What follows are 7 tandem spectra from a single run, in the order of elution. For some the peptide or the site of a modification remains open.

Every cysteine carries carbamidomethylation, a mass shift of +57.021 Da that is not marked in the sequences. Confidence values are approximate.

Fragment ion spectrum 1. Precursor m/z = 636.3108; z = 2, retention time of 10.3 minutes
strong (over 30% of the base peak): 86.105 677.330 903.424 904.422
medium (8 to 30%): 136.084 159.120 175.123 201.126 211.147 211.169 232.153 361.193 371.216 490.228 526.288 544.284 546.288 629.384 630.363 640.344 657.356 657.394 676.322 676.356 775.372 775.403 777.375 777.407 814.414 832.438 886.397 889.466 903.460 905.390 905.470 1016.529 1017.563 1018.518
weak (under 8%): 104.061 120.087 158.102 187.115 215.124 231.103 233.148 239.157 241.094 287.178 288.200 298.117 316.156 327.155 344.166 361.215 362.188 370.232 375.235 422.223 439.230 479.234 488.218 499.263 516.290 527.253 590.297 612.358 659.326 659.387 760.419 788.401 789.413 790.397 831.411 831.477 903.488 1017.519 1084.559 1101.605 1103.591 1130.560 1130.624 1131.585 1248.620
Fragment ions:
175.123 → y1
288.200 → y2
375.235 → y3
546.288 → y5-NH3
659.326 → y6-NH3
676.356 → y6
760.419 → y7-NH3
777.407 → y7
889.466 → y8-NH3
Best candidate: AMYETLGMSIR
Conf.: 0.85
Alternatives: another sequence or form (0.15)
Calculated monoisotopic mass: 1270.6050 Da
Explained intensity: 8%
Likely interfering peptide: RVNSSLMDLLVSVEEGR, charge 3, m/z 635.33; its peaks: y4 490.228, b5 544.284, b6 657.356, y6 676.322, b7 788.401, b8 903.424

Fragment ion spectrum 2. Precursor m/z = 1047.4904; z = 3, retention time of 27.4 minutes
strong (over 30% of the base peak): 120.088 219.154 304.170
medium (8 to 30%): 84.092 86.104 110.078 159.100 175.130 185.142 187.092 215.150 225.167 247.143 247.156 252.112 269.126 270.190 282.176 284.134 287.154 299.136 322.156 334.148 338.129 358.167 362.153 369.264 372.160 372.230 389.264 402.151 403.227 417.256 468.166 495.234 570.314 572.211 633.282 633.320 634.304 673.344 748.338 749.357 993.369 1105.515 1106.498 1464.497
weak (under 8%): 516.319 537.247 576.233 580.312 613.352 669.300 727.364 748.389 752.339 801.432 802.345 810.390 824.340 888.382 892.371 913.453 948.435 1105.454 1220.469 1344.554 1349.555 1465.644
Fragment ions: none
Best candidate: unassigned

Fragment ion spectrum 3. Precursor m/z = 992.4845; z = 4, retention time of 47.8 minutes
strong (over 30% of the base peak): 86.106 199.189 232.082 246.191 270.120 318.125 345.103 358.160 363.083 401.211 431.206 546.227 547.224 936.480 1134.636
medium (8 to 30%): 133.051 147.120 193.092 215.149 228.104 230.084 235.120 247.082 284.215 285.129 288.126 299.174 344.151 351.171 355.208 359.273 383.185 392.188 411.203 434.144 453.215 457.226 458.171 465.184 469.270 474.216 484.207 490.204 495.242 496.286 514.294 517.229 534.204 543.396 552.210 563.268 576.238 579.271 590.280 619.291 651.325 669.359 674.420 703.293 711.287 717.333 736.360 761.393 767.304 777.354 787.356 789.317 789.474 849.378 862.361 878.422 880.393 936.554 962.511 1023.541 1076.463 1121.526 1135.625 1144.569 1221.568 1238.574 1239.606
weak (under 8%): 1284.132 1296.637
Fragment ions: none
Best candidate: unidentified

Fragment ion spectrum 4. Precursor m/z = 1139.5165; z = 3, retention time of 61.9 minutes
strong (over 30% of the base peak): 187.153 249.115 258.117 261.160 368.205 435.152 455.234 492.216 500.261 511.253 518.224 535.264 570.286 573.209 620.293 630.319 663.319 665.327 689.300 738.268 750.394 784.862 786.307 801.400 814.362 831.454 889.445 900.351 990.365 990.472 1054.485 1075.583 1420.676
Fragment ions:
261.160 → y2
511.253 → b4-NH3
663.319 → b11++
665.327 → b5
784.862 → b13++
831.454 → y8-H2O
889.445 → b7-H2O
990.472 → b16++
1054.485 → b8
1420.676 → y14-NH3
Best candidate: RQNEHLEM[+15.9949]IASENYTFASVMEAMGSVLTNK
Conf.: 0.60
Alternatives: another sequence or form (0.40)

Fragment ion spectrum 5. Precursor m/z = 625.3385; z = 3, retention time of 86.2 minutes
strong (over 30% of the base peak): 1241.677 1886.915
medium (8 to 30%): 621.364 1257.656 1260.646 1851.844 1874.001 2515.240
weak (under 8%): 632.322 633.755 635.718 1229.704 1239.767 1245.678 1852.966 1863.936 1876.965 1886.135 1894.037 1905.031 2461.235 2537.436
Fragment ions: none
Best candidate: no confident match

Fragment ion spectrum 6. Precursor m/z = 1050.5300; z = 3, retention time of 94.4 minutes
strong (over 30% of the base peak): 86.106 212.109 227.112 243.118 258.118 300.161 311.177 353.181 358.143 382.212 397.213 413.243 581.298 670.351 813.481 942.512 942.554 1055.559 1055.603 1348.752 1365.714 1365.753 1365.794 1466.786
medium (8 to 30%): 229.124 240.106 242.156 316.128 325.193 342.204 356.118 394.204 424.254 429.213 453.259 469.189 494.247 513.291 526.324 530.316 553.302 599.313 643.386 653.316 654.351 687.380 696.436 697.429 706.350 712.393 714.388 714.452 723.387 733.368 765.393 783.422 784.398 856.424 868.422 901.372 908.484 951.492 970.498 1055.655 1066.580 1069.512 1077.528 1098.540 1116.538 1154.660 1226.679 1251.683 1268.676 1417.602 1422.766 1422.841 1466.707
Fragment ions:
240.106 → b2-H2O
258.118 → b2
300.161 → int. LDA
311.177 → int. PNV
342.204 → int. LLD
353.181 → b3-H2O
358.143 → int. PEM
413.243 → int. LLDA
424.254 → int. PNVI
429.213 → int. IWE
513.291 → y4-NH3
530.316 → y4
553.302 → int. PNVIE
581.298 → b5-H2O
599.313 → b5
643.386 → y5
653.316 → b6-NH3
670.351 → b6
714.452 → y6
765.393 → b7-H2O
783.422 → b7
813.481 → y7
942.554 → y8
951.492 → b8-H2O
1055.603 → y9
1098.540 → b9
1154.660 → y10
1251.683 → y11-NH3
1348.752 → y12-NH3
1365.794 → y12
1466.786 → y13
Best candidate: EQLLDAIWEEPEMVTPNVIEVAINQIR
Conf.: 0.99
Alternatives: none found
Calculated monoisotopic mass: 3148.6115 Da
Explained intensity: 45%

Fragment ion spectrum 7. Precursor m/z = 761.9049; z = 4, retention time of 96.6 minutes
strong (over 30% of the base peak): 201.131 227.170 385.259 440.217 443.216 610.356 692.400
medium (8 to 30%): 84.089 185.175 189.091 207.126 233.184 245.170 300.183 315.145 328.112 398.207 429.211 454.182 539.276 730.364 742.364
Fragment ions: none
Best candidate: none found

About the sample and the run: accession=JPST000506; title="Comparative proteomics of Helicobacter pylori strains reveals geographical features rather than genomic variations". Cleaved with trypsin.